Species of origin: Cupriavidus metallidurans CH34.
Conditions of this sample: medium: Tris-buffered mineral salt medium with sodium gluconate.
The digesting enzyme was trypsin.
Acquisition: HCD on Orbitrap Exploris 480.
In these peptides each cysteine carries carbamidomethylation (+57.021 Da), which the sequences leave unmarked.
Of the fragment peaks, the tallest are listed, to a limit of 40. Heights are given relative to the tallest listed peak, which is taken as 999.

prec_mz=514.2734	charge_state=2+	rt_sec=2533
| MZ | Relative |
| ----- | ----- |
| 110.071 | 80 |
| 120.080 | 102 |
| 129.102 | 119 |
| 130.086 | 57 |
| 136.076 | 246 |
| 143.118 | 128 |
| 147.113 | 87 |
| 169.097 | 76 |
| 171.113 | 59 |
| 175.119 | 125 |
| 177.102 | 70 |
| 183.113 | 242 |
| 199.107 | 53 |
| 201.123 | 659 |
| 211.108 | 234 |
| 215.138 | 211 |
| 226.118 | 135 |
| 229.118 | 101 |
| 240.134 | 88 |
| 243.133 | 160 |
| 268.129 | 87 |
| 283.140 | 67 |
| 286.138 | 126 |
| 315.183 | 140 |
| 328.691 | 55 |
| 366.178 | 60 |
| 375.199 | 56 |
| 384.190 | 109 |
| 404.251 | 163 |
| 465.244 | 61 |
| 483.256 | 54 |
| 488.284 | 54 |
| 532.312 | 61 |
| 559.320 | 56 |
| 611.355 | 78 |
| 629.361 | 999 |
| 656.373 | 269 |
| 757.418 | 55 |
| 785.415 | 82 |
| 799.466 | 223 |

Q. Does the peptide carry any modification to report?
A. No, there is none to report.

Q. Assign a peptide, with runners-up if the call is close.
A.
  LEEPALAER (high)

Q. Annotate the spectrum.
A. 175.119 y1, 215.138 a2, 243.133 b2, 328.691 y6²⁺, 375.199 y3, 488.284 y4, 559.320 y5, 656.373 y6, 785.415 y7
Likely co-fragmented peptide: EVGLPQGTVK/2 at m/z 514.29, with 147.113 y1, 229.118 b2, 286.138 b3, 404.251 y4, 532.312 y5, 629.361 y6, 799.466 y8